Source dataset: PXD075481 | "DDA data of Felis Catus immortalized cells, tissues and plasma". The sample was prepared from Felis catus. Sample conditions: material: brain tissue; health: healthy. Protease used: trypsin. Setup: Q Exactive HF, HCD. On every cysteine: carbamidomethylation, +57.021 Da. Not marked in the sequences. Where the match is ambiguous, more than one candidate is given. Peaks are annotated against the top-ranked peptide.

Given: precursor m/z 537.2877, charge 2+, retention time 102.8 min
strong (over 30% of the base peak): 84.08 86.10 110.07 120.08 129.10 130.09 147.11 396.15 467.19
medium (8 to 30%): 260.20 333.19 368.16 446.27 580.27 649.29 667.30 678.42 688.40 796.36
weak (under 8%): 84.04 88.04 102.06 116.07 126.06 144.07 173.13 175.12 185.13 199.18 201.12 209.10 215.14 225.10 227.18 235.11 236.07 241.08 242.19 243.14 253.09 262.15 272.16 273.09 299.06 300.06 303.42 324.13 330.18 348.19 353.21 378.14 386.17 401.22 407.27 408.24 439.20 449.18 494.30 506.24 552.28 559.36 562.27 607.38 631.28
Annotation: {"imm(K-NH3)": 84.08, "imm(L/I)": 86.10, "imm(D)": 88.04, "imm(H)": 110.07, "a1+": 116.07, "imm(F)": 120.08, "y1-H2O+": 129.10, "y1-NH3+": 130.09, "b1+": 144.07, "y1+": 147.11, "internal LS-CO": 173.13, "internal AL": 185.13, "internal LS": 201.12, "internal HA": 209.10, "internal DH-CO": 225.10, "internal SF": 235.11, "b2-H2O+": 241.08, "y2-H2O+": 242.19, "internal DH": 253.09, "y2+": 260.20, "internal ALS": 272.16, "internal DHA": 324.13, "internal LSF-H2O": 330.18, "internal LSF": 348.19, "a3+": 368.16, "b3-H2O+": 378.14, "b3+": 396.15, "y3+": 407.27, "y7++": 408.24, "a4+": 439.20, "b4-H2O+": 449.18, "b4+": 467.19, "y4+": 494.30, "a5+": 552.28, "b5-H2O+": 562.27, "b5+": 580.27, "y5+": 607.38, "b6-H2O+": 649.29, "b6+": 667.30, "y6+": 678.42, "b7-H2O+": 796.36}
Sequence: (+42.01)-TDHALSFLK
Est. probability: 99%
Modifications: acetylation on the N-terminus; Chemical formula: C49H76N12O15; Matched intensity: 87%; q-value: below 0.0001; Source protein: ADP/ATP translocase (SLC25A4, A0ABI7X1I6); Residues: 2-10; Measured neutral mass: 1072.561 Da; Residues whose order the peaks leave open: none